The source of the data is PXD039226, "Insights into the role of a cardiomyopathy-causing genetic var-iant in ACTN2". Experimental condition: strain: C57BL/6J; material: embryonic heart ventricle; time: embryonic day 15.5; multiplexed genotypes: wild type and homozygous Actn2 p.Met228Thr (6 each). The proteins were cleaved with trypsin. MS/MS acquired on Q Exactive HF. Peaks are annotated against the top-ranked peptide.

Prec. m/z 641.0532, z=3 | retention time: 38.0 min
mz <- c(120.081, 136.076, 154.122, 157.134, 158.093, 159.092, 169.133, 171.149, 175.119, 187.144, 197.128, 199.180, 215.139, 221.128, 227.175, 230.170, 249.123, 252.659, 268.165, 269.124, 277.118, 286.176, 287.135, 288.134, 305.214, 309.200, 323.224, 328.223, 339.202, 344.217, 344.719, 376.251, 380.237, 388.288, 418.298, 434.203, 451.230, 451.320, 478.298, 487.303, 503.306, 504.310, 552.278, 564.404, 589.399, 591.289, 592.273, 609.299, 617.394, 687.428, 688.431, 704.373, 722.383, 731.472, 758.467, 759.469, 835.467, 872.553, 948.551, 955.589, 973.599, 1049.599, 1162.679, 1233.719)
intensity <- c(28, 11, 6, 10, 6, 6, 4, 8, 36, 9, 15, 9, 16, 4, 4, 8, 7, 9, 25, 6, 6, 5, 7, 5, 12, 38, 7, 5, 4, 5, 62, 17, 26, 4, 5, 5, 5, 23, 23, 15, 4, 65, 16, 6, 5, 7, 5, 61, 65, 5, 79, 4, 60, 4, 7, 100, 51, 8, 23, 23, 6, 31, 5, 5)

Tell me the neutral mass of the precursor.
Evaluating 3 × (m/z − 1.00728) gives 1920.138 Da.

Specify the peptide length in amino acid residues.
15 residues.

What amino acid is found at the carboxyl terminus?
That is arginine (R).

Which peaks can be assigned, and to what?
- 120.081: immonium F
- 158.093: y1-NH3
- 175.119: y1
- 187.144: int. IT-CO
- 197.128: int. IT-H2O
- 199.180: int. LI-CO
- 215.139: int. IT
- 221.128: int. TF-CO
- 227.175: int. LI
- 249.123: int. TF
- 268.165: int. AIT-H2O
- 277.118: int. FE
- 286.176: int. AIT
- 287.135: y2-NH3
- 305.214: cleaved tag
- 328.223: int. ITL
- 376.251: b1
- 434.203: y3-NH3
- 451.230: y3
- 504.310: b2
- 552.278: y4
- 589.399: a3
- 591.289: y5-H2O
- 592.273: y5-NH3
- 609.299: y5
- 617.394: b3
- 688.431: b4
- 704.373: y6-H2O
- 722.383: y6
- 731.472: a5
- 759.469: b5
- 835.467: y7
- 872.553: b6
- 948.551: y8
- 955.589: b7-H2O
- 973.599: b7
- 1049.599: y9
- 1162.679: y10
- 1233.719: y11

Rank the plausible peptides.
(tmtpro)-AQLAAITLIIGTFER (secure)

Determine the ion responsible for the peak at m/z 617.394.
The annotation at m/z 617.394 is b3, which stands for the first 3 residues (AQL), charge 1+.

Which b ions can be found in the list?
b1, b2, b3, b4, b5, b6 and b7.

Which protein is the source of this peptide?
Vacuolar protein sorting-associated protein 35 (Vps35, Q9EQH3), residues 623 to 637.